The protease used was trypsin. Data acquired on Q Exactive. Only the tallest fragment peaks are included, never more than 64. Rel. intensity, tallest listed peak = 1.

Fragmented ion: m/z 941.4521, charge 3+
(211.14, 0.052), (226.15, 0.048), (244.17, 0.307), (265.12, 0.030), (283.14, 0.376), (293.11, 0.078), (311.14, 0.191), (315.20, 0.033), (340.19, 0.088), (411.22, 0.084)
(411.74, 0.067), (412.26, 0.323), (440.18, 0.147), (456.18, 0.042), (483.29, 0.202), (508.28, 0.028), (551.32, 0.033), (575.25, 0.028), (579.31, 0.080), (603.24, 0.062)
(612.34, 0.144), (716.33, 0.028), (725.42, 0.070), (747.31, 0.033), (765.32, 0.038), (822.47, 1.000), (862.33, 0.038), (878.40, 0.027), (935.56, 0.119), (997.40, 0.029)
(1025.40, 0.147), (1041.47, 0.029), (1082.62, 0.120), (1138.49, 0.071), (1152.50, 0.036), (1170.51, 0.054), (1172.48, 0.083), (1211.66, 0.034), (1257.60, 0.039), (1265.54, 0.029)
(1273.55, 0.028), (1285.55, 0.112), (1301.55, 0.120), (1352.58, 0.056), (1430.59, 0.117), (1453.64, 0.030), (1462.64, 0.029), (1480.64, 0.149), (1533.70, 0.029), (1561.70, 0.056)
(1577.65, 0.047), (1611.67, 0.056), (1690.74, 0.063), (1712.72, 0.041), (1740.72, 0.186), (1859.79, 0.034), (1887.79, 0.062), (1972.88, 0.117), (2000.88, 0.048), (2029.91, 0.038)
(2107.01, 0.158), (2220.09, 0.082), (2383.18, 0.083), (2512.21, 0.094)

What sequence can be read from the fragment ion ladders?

At charge 3+, a precursor m/z of 941.4521 gives a neutral mass of 2821.334 Da.

Reading from the C-terminal end, the y series starts at water plus a proton (19.018):
y2 244.17: +225.15 = possibly K + P (order not shown)
y3 315.20: +71.03 = A
y4 412.26: +97.06 = P
y5 483.29: +71.03 = A
y6 612.34: +129.05 = E
y7 725.42: +113.08 = L/I
y8 822.47: +97.05 = P
y9 935.56: +113.09 = L/I
y10 1082.62: +147.06 = F
y11 1211.66: +129.04 = E
y(n) 2107.01: +895.35 = residues left unassigned
y(n) 2220.09: +113.08 = L/I
y(n) 2512.21: +292.12 = possibly E + Y (order not shown)
From: last y ion; to: whole peptide (MH+); difference: 310.13 = possibly F + Y (order not shown)

Stepping through the b ions from the N-terminus, beginning from a proton (1.007):
b2 311.14: +310.13 = possibly F + Y (order not shown)
b3 440.18: +129.04 = E
b4 603.24: +163.06 = Y
b5 716.33: +113.09 = L/I
b(n) 1265.54: +549.21 = residues left unassigned
b(n) 1352.58: +87.04 = S
b(n) 1480.64: +128.06 = Q
b(n) 1611.67: +131.03 = M
b(n) 1740.72: +129.05 = E
b(n) 1887.79: +147.07 = F
b(n) 2000.88: +113.09 = L/I

Partial sequence: {310.13}EYL{549.21}SQMEFLPLEAPA{225.15}. L = Leu or Ile.

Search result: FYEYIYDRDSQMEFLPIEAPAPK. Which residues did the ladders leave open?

FY weighs 310.132, for the gap of 310.13.
YDRD weighs 549.218, for the gap of 549.21.
PK weighs 225.148, for the gap of 225.15.
The whole peptide comes to 2821.331 Da, against 2821.334 measured.

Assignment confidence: 99%
Ion assignments: [(211.14, "LP internal"), (226.15, "y2-H2O"), (244.17, "y2"), (265.12, "YE-CO internal"), (283.14, "a2"), (293.11, "YE internal"), (311.14, "b2"), (315.20, "y3"), (340.19, "PIE internal"), (411.22, "PIEA internal"), (411.74, "y8++"), (412.26, "y4"), (440.18, "b3"), (456.18, "YEY internal"), (483.29, "y5"), (508.28, "PIEAP internal"), (575.25, "a4"), (579.31, "PIEAPA internal"), (603.24, "b4"), (612.34, "y6"), (716.33, "b5"), (725.42, "y7"), (822.47, "y8"), (935.56, "y9"), (1082.62, "y10"), (1211.66, "y11"), (1265.54, "b9"), (1352.58, "b10"), (1462.64, "b11-H2O"), (1480.64, "b11"), (1611.67, "b12"), (1712.72, "a13"), (1740.72, "b13"), (1859.79, "a14"), (1887.79, "b14"), (1972.88, "a15"), (2000.88, "b15"), (2107.01, "y18"), (2220.09, "y19"), (2383.18, "y20"), (2512.21, "y21")]